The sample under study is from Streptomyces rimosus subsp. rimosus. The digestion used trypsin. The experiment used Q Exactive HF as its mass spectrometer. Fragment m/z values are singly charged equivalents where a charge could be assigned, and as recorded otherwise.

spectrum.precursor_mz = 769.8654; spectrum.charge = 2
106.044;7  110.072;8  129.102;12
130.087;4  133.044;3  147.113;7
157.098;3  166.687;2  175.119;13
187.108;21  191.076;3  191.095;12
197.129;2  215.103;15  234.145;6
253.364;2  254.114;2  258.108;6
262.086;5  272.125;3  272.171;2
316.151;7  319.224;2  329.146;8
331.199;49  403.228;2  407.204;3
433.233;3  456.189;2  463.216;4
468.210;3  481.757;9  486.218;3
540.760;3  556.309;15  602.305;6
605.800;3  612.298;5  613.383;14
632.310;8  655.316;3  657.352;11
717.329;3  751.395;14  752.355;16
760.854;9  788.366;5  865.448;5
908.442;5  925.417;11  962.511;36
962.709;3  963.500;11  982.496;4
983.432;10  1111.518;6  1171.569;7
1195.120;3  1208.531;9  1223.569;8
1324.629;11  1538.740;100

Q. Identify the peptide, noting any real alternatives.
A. DVTC[Carbamidomethyl]TPHATPQPSK (0.99)

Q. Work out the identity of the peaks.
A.
- y1, 147.11
- y2, 234.15
- y3, 331.20
- y5, 556.31
- y6, 657.35
- y8, 865.45
- y8 2+, 433.23
- y9, 962.51
- y9 2+, 481.76
- y11, 1223.57
- y11 2+, 612.30
- y12, 1324.63
- b2, 215.10
- b3, 316.15
- b9, 983.43
- b11, 1208.53
- y1-H2O, 129.10
- y1-NH3, 130.09
- a2, 187.11
- precursor-H2O 2+, 760.85
- int TC[Carbamidomethyl], 262.09
- int TPHA, 407.20
- immonium H, 110.07
- immonium C(cam), 133.04

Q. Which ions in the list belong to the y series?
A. y1, y2, y3, y5, y6, y8, y9, y11 and y12.

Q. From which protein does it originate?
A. Tripeptidyl aminopeptidase (tap5, A0ABY3ZC58), residues 531 to 544.